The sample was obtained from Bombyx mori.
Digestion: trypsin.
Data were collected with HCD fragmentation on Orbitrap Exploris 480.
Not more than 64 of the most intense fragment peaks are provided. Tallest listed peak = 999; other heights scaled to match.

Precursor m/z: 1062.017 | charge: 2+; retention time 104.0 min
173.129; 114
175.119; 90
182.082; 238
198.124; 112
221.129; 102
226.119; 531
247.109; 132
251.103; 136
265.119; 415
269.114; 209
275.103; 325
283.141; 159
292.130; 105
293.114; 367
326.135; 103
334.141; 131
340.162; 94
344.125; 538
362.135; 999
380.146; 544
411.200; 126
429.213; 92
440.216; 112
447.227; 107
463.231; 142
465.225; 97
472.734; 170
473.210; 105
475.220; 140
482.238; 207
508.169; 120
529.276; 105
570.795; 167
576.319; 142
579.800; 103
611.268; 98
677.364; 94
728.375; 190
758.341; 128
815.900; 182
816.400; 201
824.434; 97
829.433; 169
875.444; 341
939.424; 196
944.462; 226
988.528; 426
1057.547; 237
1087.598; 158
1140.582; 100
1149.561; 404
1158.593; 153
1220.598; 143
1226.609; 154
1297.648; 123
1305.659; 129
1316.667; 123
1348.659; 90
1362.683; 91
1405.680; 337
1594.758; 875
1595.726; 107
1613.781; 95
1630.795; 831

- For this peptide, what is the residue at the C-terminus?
  Tyrosine, i.e. Y.

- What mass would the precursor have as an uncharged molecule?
  2122.019 Da, i.e. (m/z − 1.00728) × 2.

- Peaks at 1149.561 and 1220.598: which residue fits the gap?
  Observed difference: 71.037. Matching residue: alanine (A). Residue mass: 71.037.

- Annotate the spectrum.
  [(182.082, "y1 +Y"), (269.114, "y2 +S"), (326.135, "y3 +G"), (939.424, "y8"), (1149.561, "y10 +PL"), (1220.598, "y11 +A"), (1348.659, "y13 +GA"), (1405.680, "y14 +G"), (1630.795, "y16 +PQ"), (815.900, "y16 2+"), (293.114, "b2 +EY"), (380.146, "b3 +S"), (251.103, "y2-H2O"), (275.103, "b2-H2O"), (362.135, "b3-H2O"), (475.220, "b4-H2O"), (758.341, "b7-NH3"), (265.119, "a2"), (198.124, "int(PQ-CO)"), (226.119, "int(PQ)"), (283.141, "int(PQG)"), (292.130, "int(FGS)"), (340.162, "int(PQGG)"), (411.200, "int(PQGGA)"), (463.231, "int(PLHD)"), (482.238, "int(PQGGAA)"), (576.319, "int(PLHDI)"), (677.364, "int(PLHDIT)"), (816.400, "y16 2+ isotope")]

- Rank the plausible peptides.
  EYSLPQGGAAPLHDITFGSY (prob. 90%)

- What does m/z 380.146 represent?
  The peak at m/z 380.146 is b3: the first 3 residues (EYS), charge 1+.

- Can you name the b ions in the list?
  b2 and b3.

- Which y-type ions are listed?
  y1, y2, y3, y8, y10, y11, y13, y14 and y16.

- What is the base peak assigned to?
  The ion b3-H2O accounts for m/z 362.135: the first 3 residues (EYS), charge 1+ after loss of water.